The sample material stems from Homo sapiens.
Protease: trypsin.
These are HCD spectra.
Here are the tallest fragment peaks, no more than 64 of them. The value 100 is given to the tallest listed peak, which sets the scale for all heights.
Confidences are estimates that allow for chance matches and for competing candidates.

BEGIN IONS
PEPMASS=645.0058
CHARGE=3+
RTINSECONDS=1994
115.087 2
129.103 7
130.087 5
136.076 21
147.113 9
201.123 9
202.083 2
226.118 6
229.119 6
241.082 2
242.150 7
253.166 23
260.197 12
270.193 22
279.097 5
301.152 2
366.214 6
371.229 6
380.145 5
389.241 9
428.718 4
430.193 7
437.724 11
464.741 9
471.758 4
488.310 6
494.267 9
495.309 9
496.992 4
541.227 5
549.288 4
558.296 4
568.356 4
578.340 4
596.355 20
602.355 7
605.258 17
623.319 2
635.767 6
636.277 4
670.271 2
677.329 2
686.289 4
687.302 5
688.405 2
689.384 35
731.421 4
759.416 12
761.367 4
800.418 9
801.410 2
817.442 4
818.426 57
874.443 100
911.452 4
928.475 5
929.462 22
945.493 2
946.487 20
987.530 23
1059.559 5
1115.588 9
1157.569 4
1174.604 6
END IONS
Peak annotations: 147.113 y1 +K | 260.197 y2 +L | 389.241 y3 +Q[Deamidated] | 488.310 y4 +V | 602.355 y5 +N | 689.384 y6 +S | 818.426 y7 +E | 946.487 y8 +Q | 1174.604 y10 +DL | 270.193 b2 +LR | 495.309 b4 +PQ | 596.355 b5 +T | 759.416 b6 +Y | 874.443 b7 +D | 437.724 b7(2+) | 987.530 b8 +L | 494.267 b8(2+) | 1115.588 b9 +Q | 558.296 b9(2+) | 129.103 y1-H2O | 130.087 y1-NH3 | 371.229 y3-H2O | 800.418 y7-H2O | 928.475 y8-H2O | 929.462 y8-NH3 | 464.741 y8-H2O(2+) | 1157.569 y10-NH3 | 253.166 b2-NH3 | 578.340 b5-H2O | 428.718 b7-H2O(2+) | 549.288 b9-H2O(2+) | 568.356 a5 | 731.421 a6 | 201.123 DL-CO internal | 202.083 SN internal | 226.118 PQ internal | 229.119 DL internal | 242.150 LQ internal | 279.097 YD internal | 301.152 SNV internal | 380.145 TYD internal | 430.193 ESNV internal | 605.258 PQTYD internal | 136.076 Y immonium
Sequences that fit: {"LRPQTYDLQESNVQ[Deamidated]LK": "99%"}
Modified residues: deamidation on Q14
Molecular formula: C84H137N23O29
Monoisotopic mass: 1931.9953 Da
Precursor mass error: +0.2 ppm
Explained intensity: 89%
Bond coverage: 13 of 15
Protein: Septin-8 (SEPTIN8, Q92599)
Position in protein: 83-98
Organism: Homo sapiens
Residues whose order the peaks leave open: L1-R2, P3-Q4